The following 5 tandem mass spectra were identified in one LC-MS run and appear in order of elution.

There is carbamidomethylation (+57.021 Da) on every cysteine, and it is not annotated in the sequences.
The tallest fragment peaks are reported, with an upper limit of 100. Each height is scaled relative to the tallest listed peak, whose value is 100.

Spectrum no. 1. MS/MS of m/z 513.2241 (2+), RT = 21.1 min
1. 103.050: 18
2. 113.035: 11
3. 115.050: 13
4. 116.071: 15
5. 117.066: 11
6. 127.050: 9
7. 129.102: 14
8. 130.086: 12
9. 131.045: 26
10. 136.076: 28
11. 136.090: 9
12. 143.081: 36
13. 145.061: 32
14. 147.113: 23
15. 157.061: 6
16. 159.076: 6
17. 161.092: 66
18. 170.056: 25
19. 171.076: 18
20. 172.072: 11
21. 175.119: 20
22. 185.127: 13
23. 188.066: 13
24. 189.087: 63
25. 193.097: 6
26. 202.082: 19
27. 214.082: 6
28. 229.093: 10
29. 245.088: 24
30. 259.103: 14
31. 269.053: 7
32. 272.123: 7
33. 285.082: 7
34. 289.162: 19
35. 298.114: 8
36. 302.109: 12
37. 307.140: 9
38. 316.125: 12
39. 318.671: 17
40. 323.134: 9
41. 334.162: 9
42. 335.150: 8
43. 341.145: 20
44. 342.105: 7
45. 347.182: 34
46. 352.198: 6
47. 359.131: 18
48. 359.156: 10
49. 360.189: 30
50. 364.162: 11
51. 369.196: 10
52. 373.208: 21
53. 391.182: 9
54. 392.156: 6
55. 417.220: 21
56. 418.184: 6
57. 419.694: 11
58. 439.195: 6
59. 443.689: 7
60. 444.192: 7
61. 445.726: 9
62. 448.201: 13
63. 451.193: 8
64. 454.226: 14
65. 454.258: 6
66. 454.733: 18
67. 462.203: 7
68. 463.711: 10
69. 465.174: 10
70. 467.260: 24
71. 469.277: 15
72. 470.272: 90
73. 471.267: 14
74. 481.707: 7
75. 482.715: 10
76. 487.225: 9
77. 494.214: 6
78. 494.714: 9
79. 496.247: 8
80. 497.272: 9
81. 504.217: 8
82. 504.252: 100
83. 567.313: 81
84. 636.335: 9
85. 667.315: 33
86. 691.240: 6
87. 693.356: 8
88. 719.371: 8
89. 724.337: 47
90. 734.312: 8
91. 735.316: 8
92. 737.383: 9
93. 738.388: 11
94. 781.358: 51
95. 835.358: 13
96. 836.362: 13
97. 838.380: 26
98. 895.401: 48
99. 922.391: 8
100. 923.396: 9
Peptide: (+43.01)-SGGGGYSQNR
Match confidence: confident
Competing matches: nothing close
Precursor error: +1.4 ppm
What each peak is: 103.050 [a1] | 131.045 [b1] | 136.076 [imm(Y)] | 170.056 [b2-H2O] | 172.072 [int GGG] | 175.119 [y1] | 188.066 [b2] | 229.093 [int GGGG] | 245.088 [b3] | 289.162 [y2] | 302.109 [b4] | 334.162 [y5²⁺] | 359.131 [b5] | 391.182 [y7²⁺] | 417.220 [y3] | 419.694 [y8²⁺] | 439.195 [y9-H2O²⁺] | 448.201 [y9²⁺] | 487.225 [y4-NH3] | 504.217 [parent-H2O²⁺] | 504.252 [y4] | 667.315 [y5] | 724.337 [y6] | 781.358 [y7] | 838.380 [y8] | 895.401 [y9]

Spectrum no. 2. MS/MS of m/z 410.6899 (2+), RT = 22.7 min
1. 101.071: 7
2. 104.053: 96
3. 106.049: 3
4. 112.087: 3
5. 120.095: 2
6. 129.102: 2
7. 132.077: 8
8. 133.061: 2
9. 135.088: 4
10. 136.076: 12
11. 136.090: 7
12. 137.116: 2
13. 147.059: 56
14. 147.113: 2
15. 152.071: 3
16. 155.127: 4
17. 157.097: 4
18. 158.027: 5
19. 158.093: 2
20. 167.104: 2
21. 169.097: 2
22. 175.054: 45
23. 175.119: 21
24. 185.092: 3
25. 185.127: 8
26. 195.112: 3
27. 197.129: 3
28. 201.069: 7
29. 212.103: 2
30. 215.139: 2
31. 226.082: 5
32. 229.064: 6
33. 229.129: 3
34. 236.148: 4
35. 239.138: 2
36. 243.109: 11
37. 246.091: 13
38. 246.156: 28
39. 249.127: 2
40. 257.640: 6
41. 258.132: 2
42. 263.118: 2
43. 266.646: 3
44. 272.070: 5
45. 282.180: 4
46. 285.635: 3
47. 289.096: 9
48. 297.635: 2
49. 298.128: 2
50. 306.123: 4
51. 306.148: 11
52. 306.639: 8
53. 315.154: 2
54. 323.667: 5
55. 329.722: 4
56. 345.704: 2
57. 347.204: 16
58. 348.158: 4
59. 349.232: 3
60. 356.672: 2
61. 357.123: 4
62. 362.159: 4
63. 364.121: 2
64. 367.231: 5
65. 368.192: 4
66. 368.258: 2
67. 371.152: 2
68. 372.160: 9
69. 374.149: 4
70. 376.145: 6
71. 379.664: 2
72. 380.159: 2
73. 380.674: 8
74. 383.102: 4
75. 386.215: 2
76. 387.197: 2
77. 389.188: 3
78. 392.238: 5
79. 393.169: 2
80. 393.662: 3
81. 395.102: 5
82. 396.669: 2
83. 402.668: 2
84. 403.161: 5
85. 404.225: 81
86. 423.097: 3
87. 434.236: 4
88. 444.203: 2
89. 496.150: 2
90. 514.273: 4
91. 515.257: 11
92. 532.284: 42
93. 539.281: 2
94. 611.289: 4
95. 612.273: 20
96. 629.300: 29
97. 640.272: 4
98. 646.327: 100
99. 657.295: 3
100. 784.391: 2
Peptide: (+43.01)-MNQGTAR
Match confidence: confident
Competing matches: nothing close
Precursor error: -0.6 ppm
What each peak is: 101.071 [imm(Q)] | 104.053 [imm(M)] | 112.087 [imm(R-NH3)] | 147.059 [a1] | 158.093 [y1-NH3] | 175.054 [b1] | 175.119 [y1] | 229.129 [y2-NH3] | 243.109 [int NQ] | 246.156 [y2] | 257.640 [y5-H2O²⁺] | 258.132 [y5-NH3²⁺] | 266.646 [y5²⁺] | 272.070 [b2-NH3] | 289.096 [b2] | 315.154 [y6-NH3²⁺] | 323.667 [y6²⁺] | 347.204 [y3] | 386.215 [y4-H2O] | 387.197 [y4-NH3] | 404.225 [y4] | 514.273 [y5-H2O] | 515.257 [y5-NH3] | 532.284 [y5] | 629.300 [y6-NH3] | 646.327 [y6]

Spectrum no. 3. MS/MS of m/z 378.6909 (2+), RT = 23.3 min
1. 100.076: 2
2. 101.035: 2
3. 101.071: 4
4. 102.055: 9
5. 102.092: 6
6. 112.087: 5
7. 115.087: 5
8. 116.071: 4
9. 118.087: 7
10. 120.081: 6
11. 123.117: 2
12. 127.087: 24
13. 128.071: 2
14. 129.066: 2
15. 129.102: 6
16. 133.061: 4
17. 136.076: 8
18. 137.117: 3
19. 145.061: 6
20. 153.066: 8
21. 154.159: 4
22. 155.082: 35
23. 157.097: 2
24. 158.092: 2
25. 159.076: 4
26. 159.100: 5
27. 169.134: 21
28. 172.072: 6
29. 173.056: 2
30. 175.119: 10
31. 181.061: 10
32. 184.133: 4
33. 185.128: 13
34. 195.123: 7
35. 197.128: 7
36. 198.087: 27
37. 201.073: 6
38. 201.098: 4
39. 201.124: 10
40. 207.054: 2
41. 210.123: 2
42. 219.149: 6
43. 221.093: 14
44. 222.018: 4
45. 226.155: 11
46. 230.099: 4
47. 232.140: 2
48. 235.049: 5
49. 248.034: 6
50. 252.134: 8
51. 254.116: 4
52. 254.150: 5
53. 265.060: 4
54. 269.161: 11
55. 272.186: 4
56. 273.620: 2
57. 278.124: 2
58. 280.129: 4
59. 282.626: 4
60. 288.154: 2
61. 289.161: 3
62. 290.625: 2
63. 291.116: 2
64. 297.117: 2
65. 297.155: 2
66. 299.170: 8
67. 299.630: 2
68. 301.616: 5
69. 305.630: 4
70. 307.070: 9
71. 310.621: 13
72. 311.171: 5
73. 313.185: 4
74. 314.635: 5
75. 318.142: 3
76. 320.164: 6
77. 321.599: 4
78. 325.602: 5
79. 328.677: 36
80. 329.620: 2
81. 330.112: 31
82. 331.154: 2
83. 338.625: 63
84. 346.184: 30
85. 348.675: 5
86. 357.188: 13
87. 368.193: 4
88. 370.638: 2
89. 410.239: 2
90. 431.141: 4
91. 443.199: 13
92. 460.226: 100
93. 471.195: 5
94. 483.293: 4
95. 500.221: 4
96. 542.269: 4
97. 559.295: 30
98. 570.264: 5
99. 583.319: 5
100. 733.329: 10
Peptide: (+43.01)-GPVNGGGR
Match confidence: confident
Competing matches: nothing close
Precursor error: -0.3 ppm
What each peak is: 101.035 [b1] | 112.087 [imm(R-NH3)] | 158.092 [y1-NH3] | 172.072 [int GGG] | 175.119 [y1] | 198.087 [b2] | 232.140 [y2] | 269.161 [a3] | 289.161 [y3] | 297.155 [b3] | 311.171 [int PVN] | 320.164 [y7-NH3²⁺] | 328.677 [y7²⁺] | 346.184 [y4] | 368.193 [int PVNG] | 443.199 [y5-NH3] | 460.226 [y5] | 542.269 [y6-NH3] | 559.295 [y6]

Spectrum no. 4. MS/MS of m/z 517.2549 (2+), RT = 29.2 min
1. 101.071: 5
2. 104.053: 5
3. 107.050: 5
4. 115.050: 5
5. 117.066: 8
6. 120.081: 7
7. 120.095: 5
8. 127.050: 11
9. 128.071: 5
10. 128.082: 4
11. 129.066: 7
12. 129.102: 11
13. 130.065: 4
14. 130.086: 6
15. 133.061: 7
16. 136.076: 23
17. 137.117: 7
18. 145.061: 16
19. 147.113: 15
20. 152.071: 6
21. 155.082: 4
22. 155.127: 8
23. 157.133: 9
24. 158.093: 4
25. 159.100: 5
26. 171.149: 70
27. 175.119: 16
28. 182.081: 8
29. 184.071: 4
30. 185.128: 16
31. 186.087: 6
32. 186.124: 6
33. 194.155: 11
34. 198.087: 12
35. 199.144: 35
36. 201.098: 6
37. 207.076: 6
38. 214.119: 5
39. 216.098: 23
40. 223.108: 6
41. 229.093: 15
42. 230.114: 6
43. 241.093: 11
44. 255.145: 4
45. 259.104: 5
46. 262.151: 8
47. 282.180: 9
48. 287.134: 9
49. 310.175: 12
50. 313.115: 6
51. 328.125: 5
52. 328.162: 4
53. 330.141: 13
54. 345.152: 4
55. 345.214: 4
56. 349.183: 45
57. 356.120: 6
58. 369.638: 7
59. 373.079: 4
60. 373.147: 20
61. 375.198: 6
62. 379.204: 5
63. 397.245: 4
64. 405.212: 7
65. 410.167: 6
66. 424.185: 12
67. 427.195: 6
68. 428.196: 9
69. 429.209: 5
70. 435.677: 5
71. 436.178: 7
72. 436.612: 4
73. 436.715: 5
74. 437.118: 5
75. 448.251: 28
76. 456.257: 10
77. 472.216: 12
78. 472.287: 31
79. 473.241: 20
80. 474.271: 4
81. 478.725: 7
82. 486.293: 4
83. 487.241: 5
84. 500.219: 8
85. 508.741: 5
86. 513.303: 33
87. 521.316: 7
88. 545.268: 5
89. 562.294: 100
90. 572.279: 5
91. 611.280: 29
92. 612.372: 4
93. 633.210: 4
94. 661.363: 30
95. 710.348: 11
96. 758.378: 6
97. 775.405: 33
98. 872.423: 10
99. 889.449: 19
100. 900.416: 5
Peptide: (+43.01)-TNNVNVSSR
Match confidence: confident
Competing matches: nothing close
Precursor error: +0.4 ppm
What each peak is: 117.066 [a1] | 145.061 [b1] | 158.093 [y1-NH3] | 175.119 [y1] | 241.093 [b2-H2O] | 259.104 [b2] | 262.151 [y2] | 328.162 [int NNV] | 345.152 [a3] | 349.183 [y3] | 356.120 [b3-NH3] | 373.147 [b3] | 379.204 [y7-H2O²⁺] | 436.715 [y8-NH3²⁺] | 448.251 [y4] | 472.216 [b4] | 508.741 [parent-NH3²⁺] | 545.268 [y5-NH3] | 562.294 [y5] | 661.363 [y6] | 758.378 [y7-NH3] | 775.405 [y7] | 872.423 [y8-NH3] | 889.449 [y8]

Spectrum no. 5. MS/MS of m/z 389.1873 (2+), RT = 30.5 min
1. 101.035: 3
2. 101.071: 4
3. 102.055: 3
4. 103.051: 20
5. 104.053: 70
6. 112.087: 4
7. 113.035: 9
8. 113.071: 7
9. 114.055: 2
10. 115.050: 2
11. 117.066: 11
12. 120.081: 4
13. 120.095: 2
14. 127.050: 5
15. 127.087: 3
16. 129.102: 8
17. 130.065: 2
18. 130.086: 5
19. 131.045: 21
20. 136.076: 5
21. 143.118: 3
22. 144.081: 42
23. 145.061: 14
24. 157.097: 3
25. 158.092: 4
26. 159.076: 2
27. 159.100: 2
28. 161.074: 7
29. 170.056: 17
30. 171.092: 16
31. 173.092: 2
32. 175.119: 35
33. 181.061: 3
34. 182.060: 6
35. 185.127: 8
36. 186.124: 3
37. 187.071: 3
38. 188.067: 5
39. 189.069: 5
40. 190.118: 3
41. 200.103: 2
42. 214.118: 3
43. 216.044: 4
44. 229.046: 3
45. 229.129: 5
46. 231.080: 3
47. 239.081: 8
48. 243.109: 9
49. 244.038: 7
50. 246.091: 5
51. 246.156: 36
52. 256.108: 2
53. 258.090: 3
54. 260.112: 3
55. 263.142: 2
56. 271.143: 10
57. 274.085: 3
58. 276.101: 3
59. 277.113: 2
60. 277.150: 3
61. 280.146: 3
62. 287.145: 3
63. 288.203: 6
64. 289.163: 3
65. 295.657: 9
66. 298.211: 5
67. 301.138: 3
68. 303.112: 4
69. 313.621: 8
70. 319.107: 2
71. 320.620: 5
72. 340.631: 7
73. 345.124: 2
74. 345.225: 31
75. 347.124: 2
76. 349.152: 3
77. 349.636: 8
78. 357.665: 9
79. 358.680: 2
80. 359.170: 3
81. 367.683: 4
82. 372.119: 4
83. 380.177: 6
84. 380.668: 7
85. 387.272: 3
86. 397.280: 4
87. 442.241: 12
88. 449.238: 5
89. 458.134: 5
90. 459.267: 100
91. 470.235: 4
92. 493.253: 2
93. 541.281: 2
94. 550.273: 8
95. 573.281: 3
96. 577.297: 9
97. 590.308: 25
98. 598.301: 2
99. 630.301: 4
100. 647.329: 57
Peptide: (+43.01)-SGMNVAR
Match confidence: confident
Competing matches: nothing close
Precursor error: +0.2 ppm
What each peak is: 103.051 [a1] | 104.053 [imm(M)] | 112.087 [imm(R-NH3)] | 131.045 [b1] | 158.092 [y1-NH3] | 161.074 [int GM-CO] | 170.056 [b2-H2O] | 175.119 [y1] | 186.124 [int NV-CO] | 188.067 [b2] | 189.069 [int GM] | 214.118 [int NV] | 229.129 [y2-NH3] | 246.091 [int MN] | 246.156 [y2] | 287.145 [y5-NH3²⁺] | 295.657 [y5²⁺] | 303.112 [int GMN] | 319.107 [b3] | 345.225 [y3] | 442.241 [y4-NH3] | 459.267 [y4] | 573.281 [y5-NH3] | 590.308 [y5] | 630.301 [y6-NH3] | 647.329 [y6]

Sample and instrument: Sampled organism(s): Homo sapiens. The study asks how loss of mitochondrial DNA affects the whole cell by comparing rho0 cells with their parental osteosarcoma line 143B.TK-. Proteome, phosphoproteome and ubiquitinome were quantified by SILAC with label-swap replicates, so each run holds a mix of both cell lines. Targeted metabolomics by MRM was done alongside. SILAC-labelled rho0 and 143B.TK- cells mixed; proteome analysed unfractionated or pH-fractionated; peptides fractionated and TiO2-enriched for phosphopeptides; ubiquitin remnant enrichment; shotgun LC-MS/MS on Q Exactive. Recorded for this sample: material: cells; strain: 143B.TK- and its rho0 derivative (mixed); method: SILAC labelling, Q Exactive; silac mix: rho0 cells versus parental 143B.TK- cells. Cleavage enzyme: trypsin. Peptide fragmentation: HCD.